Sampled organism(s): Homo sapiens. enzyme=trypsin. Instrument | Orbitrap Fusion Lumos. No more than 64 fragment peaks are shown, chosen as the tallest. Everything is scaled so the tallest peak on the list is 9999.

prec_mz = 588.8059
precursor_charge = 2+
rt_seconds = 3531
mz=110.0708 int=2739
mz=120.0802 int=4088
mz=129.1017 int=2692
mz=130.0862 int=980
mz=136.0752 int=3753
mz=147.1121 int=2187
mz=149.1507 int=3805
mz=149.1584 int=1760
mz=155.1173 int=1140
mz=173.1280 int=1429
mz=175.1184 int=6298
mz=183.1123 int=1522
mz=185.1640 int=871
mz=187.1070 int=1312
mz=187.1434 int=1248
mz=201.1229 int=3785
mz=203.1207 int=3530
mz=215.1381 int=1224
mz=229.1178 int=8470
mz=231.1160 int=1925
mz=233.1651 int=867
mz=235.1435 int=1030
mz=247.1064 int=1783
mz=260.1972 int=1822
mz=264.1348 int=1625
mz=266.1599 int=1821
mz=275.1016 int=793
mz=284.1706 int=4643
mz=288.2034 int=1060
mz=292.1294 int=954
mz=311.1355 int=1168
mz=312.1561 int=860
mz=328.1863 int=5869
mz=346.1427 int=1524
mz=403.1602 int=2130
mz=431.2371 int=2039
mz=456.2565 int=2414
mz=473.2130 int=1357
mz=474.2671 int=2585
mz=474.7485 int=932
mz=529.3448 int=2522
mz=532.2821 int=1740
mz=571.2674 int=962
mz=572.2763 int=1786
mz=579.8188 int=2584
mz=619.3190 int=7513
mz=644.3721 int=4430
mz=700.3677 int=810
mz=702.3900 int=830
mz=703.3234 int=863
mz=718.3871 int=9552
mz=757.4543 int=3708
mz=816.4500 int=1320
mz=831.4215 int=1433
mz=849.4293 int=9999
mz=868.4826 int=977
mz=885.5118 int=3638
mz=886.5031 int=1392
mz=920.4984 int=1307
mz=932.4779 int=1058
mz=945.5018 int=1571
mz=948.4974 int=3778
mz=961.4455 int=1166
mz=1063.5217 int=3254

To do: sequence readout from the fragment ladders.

Precursor at m/z 588.8059 and 2+, hence neutral mass 1175.597 Da.

y series read C-terminus first; origin at water plus a proton (19.018):
y1 147.1121: +128.0943 = K
y2 284.1706: +137.0585 = H
y3 431.2371: +147.0665 = F
y4 532.2821: +101.0450 = T
y5 619.3190: +87.0369 = S
y6 718.3871: +99.0681 = V
y7 849.4293: +131.0422 = M
y8 948.4974: +99.0681 = V
y9 1063.5217: +115.0243 = D
Spacing between the final y ion and MH+: 113.08 = L/I

For the b series, read from the N-terminus and start from a proton (1.007):
b2 229.1178: +228.1105 = possibly D + L/I, or E + V, or M + P
b3 328.1863: +99.0685 = V

The peptide comes out as LDVMVSTFHK, calculated mass 1175.601 Da. The mass differences alone cannot distinguish L from I.

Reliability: high
Assignments: 110.0708 imm(H) | 120.0802 imm(F) | 129.1017 y(1)-H2O | 130.0862 y(1)-NH3 | 147.1121 y(1) | 187.1070 internal VS | 201.1229 a(2) | 203.1207 internal VM-CO | 229.1178 b(2) | 231.1160 internal VM | 266.1599 y(2)-H2O | 284.1706 y(2) | 328.1863 b(3) | 346.1427 internal DVM | 431.2371 y(3) | 473.2130 internal STFH | 474.7485 y(8)²⁺ | 532.2821 y(4) | 619.3190 y(5) | 700.3677 y(6)-H2O | 718.3871 y(6) | 831.4215 y(7)-H2O | 849.4293 y(7) | 948.4974 y(8) | 1063.5217 y(9)